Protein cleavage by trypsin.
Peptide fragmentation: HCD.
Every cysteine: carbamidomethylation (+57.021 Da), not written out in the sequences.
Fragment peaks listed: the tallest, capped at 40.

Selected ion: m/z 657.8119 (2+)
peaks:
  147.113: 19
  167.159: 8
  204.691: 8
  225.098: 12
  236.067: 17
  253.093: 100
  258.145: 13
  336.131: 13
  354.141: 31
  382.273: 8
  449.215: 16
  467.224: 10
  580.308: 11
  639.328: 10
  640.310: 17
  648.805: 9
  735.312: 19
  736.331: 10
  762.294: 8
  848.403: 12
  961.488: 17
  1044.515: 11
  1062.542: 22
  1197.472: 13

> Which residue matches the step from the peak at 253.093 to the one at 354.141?
Subtraction gives 101.048, which matches the residue mass of threonine (T) (101.048).

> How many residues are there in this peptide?
11 amino acid residues.

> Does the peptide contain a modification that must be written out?
No modifications to list.

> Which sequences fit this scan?
DHTLITNDEEK
Match probability: 99%

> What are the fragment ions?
{"y1": 147.113, "y6": 735.312, "y7": 848.403, "y8": 961.488, "y9": 1062.542, "b2": 253.093, "b3": 354.141, "b4": 467.224, "b5": 580.308, "y2-H2O": 258.145, "y9-H2O": 1044.515, "b3-H2O": 336.131, "b4-H2O": 449.215, "a2": 225.098, "p-H2O^2": 648.805}

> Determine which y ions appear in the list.
y1, y6, y7, y8 and y9.

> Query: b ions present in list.
b2, b3, b4 and b5.

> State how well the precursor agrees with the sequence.
Theoretical m/z = 657.8122, thus error = -0.5 ppm.